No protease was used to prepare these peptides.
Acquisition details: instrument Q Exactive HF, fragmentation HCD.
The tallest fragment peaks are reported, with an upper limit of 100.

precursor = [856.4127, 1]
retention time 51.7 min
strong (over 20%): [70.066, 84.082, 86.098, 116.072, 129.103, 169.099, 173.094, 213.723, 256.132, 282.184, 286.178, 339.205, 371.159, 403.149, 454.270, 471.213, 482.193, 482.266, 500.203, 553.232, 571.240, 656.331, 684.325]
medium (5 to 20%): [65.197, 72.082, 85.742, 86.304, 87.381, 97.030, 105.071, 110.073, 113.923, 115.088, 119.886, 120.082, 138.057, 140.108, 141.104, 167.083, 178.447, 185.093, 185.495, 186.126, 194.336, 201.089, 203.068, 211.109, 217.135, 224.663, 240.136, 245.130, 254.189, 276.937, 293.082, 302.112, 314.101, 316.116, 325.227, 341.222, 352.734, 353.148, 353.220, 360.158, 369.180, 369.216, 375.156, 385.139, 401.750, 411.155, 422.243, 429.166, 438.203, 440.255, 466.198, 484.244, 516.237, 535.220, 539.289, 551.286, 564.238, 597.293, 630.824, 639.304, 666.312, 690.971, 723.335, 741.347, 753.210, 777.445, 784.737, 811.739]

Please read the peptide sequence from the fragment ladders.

Precursor m/z 856.4127, charge 1+, neutral mass 855.405 Da.

y series, read from the C-terminus, beginning at water plus a proton (19.018):
y1 116.072: +97.054 = P
y2 173.094: +57.022 = G
y3 286.178: +113.084 = L/I
y5 454.270: +168.092 = tentatively A + P, order unknown
y7 656.331: +202.061 = tentatively A + M, or C + V, or D + S, order unknown
Delta mass, final y ion to intact peptide (MH+): 200.08 = tentatively A + E, or C + P, order unknown

b series read N-terminus first; origin at a proton (1.007):
b2 201.089: +200.082 = tentatively A + E, or C + P, order unknown
b3 316.116: +115.027 = D
b4 403.149: +87.033 = S
b5 500.203: +97.054 = P
b6 571.240: +71.037 = A
b7 684.325: +113.085 = L/I
b8 741.347: +57.022 = G
Interval from the last b ion to the full peptide (MH+ less H2O): 97.06 = P

Partial sequence: [200.082 Da]DSPALGP. L stands for leucine or isoleucine, which have the same mass.

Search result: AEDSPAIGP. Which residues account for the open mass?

AE weighs 200.080, for the gap of 200.082.
Whole peptide: calculated 855.397 Da, measured 855.405.

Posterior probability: 99%
Assigned peaks: {"y5": 454.270, "b6": 571.240, "PAI internal": 282.184, "Imm-P": 70.066, "b4": 403.149, "DSPA internal": 371.159, "b7": 684.325, "b6-H2O": 553.232, "SPA internal": 256.132, "y4-H2O": 339.205, "y2": 173.094, "b5-H2O": 482.193, "y1": 116.072, "y7": 656.331, "y3": 286.178, "b5": 500.203, "Imm-L/I": 86.098, "b3": 316.116, "b2": 201.089, "SPAI internal": 369.216, "b7-H2O": 666.312, "b8": 741.347, "EDSP internal": 429.166, "b4-H2O": 385.139, "b8-H2O": 723.335, "a4": 375.156}